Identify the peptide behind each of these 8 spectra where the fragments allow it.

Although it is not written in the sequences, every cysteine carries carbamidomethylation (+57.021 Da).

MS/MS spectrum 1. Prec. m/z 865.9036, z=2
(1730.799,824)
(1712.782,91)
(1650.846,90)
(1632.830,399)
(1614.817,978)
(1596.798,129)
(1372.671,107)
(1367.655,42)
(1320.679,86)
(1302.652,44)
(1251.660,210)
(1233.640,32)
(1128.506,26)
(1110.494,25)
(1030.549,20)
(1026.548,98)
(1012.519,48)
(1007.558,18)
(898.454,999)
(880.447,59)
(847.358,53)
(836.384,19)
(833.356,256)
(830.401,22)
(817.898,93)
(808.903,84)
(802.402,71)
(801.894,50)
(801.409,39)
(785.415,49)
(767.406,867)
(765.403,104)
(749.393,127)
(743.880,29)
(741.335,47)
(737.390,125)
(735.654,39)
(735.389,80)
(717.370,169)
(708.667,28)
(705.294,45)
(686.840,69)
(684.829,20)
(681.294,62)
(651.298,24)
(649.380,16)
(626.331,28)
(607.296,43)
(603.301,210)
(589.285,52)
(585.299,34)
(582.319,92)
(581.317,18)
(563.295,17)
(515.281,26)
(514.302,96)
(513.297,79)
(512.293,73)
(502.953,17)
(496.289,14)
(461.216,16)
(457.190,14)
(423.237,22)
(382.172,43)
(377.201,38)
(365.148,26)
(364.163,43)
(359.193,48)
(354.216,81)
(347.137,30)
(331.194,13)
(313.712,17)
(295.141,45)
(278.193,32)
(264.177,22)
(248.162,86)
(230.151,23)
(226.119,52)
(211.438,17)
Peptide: AGPSS(+79.97)PQKPPTPEETK - 75% / AGPS(+79.97)SPQKPPTPEETK - 20%
Fragment ions under the best match: 248.162 [y2]; 377.201 [y3]; 603.301 [y5]; 801.409 [y7]; 898.454 [y8]; 1026.548 [y9]; 1251.660 [y11]; 626.331 [y11^2]; 830.401 [y15^2]; 226.119 [b3]; 833.356 [b8]; 1128.506 [b11]; 230.151 [y2-18]; 359.193 [y3-18]; 585.299 [y5-18]; 880.447 [y8-18]; 1233.640 [y11-18]; 1320.679 [y12-98]; 295.141 [b4-18]; 382.172 [b5-98]; 735.389 [b8-98]; 457.190 [b9-17^2]; 1030.549 [b11-98]; 1110.494 [b11-18]; 1730.799 [precursor]; 354.216 [internal PQK]; 651.298 [internal PPTPEE]; 705.294 [internal PSS(+79.97)PQK]

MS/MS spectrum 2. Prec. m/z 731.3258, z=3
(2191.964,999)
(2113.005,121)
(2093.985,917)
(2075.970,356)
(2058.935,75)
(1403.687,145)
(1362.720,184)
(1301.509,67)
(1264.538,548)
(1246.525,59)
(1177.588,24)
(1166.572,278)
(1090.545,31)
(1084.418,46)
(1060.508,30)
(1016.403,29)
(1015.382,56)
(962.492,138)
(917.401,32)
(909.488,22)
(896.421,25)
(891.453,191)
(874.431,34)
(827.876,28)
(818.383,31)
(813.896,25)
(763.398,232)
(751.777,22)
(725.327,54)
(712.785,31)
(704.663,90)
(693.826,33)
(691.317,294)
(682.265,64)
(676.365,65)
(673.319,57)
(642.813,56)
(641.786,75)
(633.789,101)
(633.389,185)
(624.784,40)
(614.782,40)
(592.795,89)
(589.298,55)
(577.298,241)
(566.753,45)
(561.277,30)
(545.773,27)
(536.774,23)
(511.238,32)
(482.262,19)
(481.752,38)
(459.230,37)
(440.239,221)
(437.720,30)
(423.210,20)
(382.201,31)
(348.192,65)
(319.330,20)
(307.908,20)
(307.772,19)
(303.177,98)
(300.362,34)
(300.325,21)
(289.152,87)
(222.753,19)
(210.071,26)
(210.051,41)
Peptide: TSNRYS(+79.97)PESQAQSVHHQR - 99%
Elemental formula: C86H135N32O34P
Monoisotopic mass: 2190.9556 Da
Fragment ions: 303.177 [y2]; 440.239 [y3]; 577.298 [y4]; 289.152 [y4^2]; 676.365 [y5]; 763.398 [y6]; 382.201 [y6^2]; 891.453 [y7]; 962.492 [y8]; 481.752 [y8^2]; 1090.545 [y9]; 545.773 [y9^2]; 1177.588 [y10]; 589.298 [y10^2]; 1403.687 [y12]; 459.230 [b4]; 1015.382 [b8]; 1301.509 [b11]; 423.210 [y3-17]; 874.431 [y7-17]; 437.720 [y7-17^2]; 536.774 [y9-18^2]; 693.826 [y12-17^2]; 818.383 [y14-98^2]; 691.317 [b6-98]; 917.401 [b8-98]; 1084.418 [b9-18]; 566.753 [b10-98^2]; 827.876 [b15-98^2]; 896.421 [b16-98^2]; 725.327 [precursor-18^3]; 2191.964 [precursor]

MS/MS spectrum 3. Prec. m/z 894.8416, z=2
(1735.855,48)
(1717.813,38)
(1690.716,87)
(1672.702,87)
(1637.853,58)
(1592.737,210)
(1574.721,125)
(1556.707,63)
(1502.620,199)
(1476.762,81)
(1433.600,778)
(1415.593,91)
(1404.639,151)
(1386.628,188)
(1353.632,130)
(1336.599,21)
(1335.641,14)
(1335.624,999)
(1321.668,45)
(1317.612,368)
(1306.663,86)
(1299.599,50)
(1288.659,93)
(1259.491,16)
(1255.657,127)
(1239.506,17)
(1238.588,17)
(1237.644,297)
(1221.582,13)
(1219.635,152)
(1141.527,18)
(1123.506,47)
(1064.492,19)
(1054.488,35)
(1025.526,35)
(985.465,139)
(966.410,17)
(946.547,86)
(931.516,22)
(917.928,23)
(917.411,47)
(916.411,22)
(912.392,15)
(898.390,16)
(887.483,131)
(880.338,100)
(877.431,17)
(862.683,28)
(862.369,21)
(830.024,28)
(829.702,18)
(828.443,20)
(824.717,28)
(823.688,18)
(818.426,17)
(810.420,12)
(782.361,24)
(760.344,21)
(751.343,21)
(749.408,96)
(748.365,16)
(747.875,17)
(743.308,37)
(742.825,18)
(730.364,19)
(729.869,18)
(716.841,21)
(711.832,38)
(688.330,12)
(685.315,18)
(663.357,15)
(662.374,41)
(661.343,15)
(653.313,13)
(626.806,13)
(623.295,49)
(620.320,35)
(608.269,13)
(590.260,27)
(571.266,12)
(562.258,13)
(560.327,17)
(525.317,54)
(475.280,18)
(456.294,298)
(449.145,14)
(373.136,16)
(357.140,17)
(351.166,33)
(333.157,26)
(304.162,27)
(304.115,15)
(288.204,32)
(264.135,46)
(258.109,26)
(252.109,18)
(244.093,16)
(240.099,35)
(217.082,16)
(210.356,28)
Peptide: T(+79.97)SSPPSS(+79.97)PQHS(+79.97)PALR - 45% / TSS(+79.97)PPSS(+79.97)PQHS(+79.97)PALR - 35% / TS(+79.97)SPPSS(+79.97)PQHS(+79.97)PALR - 10%
Fragment ions under the best match: 288.204 [y2]; 456.294 [y4]; 623.295 [y5]; 760.344 [y6]; 985.465 [y8]; 1239.506 [y10]; 1433.600 [y12]; 525.317 [y5-98]; 662.374 [y6-98]; 887.483 [y8-98]; 1054.488 [y9-98]; 1141.527 [y10-98]; 571.266 [y10-98^2]; 1335.624 [y12-98]; 1415.593 [y12-18]; 1502.620 [y13-18]; 711.832 [y13-98^2]; 258.109 [b3-98]; 449.145 [internal PPSS(+79.97)]

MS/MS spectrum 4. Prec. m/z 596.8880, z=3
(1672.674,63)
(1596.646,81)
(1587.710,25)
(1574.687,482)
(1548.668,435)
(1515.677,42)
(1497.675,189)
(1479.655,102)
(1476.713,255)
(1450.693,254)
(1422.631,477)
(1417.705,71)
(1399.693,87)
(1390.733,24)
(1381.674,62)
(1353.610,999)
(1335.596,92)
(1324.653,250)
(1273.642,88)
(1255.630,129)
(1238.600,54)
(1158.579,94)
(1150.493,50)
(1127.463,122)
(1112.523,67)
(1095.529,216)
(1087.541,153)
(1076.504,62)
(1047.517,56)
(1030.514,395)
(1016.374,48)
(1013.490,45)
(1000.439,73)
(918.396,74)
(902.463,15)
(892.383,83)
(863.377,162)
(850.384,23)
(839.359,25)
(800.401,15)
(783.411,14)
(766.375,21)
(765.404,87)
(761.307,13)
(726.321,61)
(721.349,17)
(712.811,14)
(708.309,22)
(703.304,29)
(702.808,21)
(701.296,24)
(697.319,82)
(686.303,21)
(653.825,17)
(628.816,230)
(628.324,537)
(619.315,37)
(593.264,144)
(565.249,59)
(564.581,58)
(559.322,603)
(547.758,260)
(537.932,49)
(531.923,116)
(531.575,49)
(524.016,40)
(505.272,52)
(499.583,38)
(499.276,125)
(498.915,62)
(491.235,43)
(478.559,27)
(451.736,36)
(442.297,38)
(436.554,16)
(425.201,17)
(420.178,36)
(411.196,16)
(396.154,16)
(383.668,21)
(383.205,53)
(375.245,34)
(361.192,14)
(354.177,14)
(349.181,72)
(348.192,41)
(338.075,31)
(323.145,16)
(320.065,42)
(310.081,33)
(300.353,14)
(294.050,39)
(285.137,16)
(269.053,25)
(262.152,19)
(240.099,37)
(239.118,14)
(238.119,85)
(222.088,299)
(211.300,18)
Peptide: S(+79.97)TS(+79.97)PAGQHHS(+79.97)PISSR - 75% / ST(+79.97)S(+79.97)PAGQHHS(+79.97)PISSR - 25%
Fragment ions under the best match: 262.152 [y2]; 349.181 [y3]; 559.322 [y5]; 726.321 [y6]; 863.377 [y7]; 1000.439 [y8]; 593.264 [y10^2]; 1353.610 [y12]; 269.053 [b2]; 708.309 [y6-18]; 765.404 [y7-98]; 383.205 [y7-98^2]; 902.463 [y8-98]; 451.736 [y8-98^2]; 1030.514 [y9-98]; 1087.541 [y10-98]; 1158.579 [y11-98]; 1255.630 [y12-98]; 1335.596 [y12-18]; 628.324 [y12-98^2]; 1422.631 [y13-98]; 338.075 [b3-98]; 323.145 [internal GQH]; 354.177 [internal PAGQ]; 491.235 [internal PAGQH]

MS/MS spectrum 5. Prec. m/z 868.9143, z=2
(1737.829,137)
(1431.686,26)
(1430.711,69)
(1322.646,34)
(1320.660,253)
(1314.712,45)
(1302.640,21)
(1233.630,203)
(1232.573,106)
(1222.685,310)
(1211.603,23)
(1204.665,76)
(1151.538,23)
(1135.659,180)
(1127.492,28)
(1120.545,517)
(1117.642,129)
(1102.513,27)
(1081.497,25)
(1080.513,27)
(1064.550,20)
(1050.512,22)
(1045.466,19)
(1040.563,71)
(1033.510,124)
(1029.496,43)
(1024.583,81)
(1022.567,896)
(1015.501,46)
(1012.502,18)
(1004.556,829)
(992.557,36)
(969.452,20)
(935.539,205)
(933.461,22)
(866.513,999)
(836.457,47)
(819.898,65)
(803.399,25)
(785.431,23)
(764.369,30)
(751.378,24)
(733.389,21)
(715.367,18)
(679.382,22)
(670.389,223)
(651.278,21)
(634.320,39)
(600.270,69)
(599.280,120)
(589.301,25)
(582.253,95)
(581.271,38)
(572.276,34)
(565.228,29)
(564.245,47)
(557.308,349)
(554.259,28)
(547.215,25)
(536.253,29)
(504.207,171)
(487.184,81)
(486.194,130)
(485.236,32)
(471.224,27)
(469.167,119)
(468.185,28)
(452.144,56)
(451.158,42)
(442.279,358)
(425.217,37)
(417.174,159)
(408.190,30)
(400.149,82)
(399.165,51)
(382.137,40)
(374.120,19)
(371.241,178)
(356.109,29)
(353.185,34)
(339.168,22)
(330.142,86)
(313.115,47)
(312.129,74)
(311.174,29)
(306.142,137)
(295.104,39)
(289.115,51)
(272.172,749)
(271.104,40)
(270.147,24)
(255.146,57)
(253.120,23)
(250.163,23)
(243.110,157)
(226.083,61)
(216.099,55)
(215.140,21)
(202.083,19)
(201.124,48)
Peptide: SSNQSISS(+79.97)PVLDAVPR - 99%
Elemental formula: C69H118N21O29P
Monoisotopic mass: 1735.8142 Da
Fragment ions: 272.172 [y2]; 371.241 [y3]; 442.279 [y4]; 557.308 [y5]; 670.389 [y6]; 866.513 [y8]; 1033.510 [y9]; 1120.545 [y10]; 1233.630 [y11]; 1320.660 [y12]; 289.115 [b3]; 417.174 [b4]; 504.207 [b5]; 255.146 [y2-17]; 935.539 [y9-98]; 1015.501 [y9-18]; 1022.567 [y10-98]; 1135.659 [y11-98]; 1222.685 [y12-98]; 1302.640 [y12-18]; 1430.711 [y13-18]; 1431.686 [y13-17]; 271.104 [b3-18]; 399.165 [b4-18]; 400.149 [b4-17]; 486.194 [b5-18]; 487.184 [b5-17]; 599.280 [b6-18]; 600.270 [b6-17]; 201.124 [internal SI]; 202.083 [internal SN]; 216.099 [internal QS]; 243.110 [internal NQ]; 312.129 [internal SNQ-18]; 330.142 [internal SNQ]; 451.158 [internal SS(+79.97)PV]

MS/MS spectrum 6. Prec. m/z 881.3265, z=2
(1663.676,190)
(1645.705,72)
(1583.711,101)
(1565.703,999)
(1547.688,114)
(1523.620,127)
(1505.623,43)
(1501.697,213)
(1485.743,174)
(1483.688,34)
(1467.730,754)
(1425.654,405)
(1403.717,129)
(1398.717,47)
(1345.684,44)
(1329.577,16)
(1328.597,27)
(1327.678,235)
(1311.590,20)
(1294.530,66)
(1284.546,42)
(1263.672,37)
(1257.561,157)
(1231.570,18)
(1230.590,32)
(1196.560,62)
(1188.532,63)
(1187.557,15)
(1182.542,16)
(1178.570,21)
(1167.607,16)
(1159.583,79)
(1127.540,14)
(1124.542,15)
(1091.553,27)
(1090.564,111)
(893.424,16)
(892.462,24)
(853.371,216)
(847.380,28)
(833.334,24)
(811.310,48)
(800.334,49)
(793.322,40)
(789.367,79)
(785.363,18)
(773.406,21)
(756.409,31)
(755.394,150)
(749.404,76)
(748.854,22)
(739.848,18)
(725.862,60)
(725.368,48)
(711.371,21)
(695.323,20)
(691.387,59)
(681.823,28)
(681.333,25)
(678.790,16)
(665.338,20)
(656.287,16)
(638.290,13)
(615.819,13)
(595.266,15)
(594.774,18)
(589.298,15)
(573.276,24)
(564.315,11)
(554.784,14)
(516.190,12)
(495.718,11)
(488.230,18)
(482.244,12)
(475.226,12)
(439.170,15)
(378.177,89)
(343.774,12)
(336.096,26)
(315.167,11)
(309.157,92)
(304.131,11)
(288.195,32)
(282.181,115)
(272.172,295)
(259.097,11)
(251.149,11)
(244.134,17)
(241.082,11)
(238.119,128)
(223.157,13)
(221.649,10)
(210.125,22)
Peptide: S(+79.97)APAS(+79.97)PTHPGLM(+15.99)S(+79.97)PR - 98%
Elemental formula: C64H107N20O30P3S
Monoisotopic mass: 1760.6396 Da
Fragment ions: 272.172 [y2]; 439.170 [y3]; 853.371 [y7]; 495.718 [y8^2]; 1188.532 [y10]; 594.774 [y10^2]; 1523.620 [y13]; 336.096 [b3]; 488.230 [y4-98]; 755.394 [y7-98]; 789.367 [y7-64]; 892.462 [y8-98]; 1090.564 [y10-98]; 1257.561 [y11-98]; 1328.597 [y12-98]; 1425.654 [y13-98]; 1505.623 [y13-18]; 748.854 [y14-98^2]; 238.119 [b3-98]; 309.157 [b4-98]; 811.310 [b8-98]

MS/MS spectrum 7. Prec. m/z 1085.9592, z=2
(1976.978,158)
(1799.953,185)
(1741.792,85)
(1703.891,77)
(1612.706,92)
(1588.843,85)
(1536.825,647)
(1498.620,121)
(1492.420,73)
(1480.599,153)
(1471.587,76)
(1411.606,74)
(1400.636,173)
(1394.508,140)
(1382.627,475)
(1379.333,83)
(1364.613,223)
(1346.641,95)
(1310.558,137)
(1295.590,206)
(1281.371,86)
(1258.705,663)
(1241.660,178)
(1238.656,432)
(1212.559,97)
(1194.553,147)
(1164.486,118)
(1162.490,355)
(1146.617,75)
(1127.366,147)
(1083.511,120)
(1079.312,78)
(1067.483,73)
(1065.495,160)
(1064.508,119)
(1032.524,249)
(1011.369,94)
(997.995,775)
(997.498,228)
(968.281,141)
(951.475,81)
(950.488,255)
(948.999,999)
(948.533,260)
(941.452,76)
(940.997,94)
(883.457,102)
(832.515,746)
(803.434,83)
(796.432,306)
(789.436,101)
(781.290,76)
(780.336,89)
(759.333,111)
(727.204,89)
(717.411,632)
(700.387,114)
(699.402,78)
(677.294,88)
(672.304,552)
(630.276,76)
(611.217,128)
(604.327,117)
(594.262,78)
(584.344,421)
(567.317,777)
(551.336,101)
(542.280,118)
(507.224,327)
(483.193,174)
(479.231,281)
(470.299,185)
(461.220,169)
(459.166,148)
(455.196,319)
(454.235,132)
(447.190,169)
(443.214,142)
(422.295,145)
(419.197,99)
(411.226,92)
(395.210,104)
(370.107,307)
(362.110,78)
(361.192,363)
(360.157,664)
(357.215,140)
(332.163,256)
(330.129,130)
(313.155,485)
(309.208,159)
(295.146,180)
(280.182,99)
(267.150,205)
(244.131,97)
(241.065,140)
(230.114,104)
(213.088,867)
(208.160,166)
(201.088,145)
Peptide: KDILNPDSS(+79.97)METSPDFFF with an M+1 precursor - 90% / KDILNPDS(+79.97)SMETSPDFFF with an M+1 precursor - 5%
Elemental formula: C94H137N20O35PS
Monoisotopic mass: 2168.9014 Da
Fragment ions under the best match: 313.155 [y2]; 672.304 [y5]; 759.333 [y6]; 244.131 [b2]; 357.215 [b3]; 470.299 [b4]; 584.344 [b5]; 796.432 [b7]; 883.457 [b8]; 1310.558 [b11]; 1411.606 [b12]; 1498.620 [b13]; 295.146 [y2-18]; 567.317 [b5-17]; 1083.511 [b10-98]; 1164.486 [b10-17]; 1212.559 [b11-98]; 1400.636 [b13-98]; 1480.599 [b13-18]; 1612.706 [b15-98]

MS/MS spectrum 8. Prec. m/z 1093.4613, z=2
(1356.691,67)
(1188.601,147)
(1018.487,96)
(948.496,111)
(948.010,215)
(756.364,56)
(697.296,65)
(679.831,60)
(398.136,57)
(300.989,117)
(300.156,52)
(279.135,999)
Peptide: LADFGSASM(+15.99)AS(+79.97)PANSFVGTPY - 30% / LADFGSASM(+15.99)ASPANSFVGT(+79.97)PY - 15% / LADFGSASM(+15.99)ASPANS(+79.97)FVGTPY - 5% / something else - 50%
Fragment ions under the best match: 279.135 [y2]; 300.156 [b3]

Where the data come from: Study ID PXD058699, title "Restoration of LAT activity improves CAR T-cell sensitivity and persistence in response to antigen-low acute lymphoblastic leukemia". Sampled organism(s): Homo sapiens. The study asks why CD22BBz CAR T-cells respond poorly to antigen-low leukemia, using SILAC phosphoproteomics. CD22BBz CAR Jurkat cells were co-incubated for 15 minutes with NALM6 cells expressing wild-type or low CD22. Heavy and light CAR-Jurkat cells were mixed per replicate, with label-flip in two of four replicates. The protein sample was treated with trypsin for digestion. The experiment used Q Exactive HF-X as its mass spectrometer. Charge deconvolution was applied to those fragments whose charge was readable.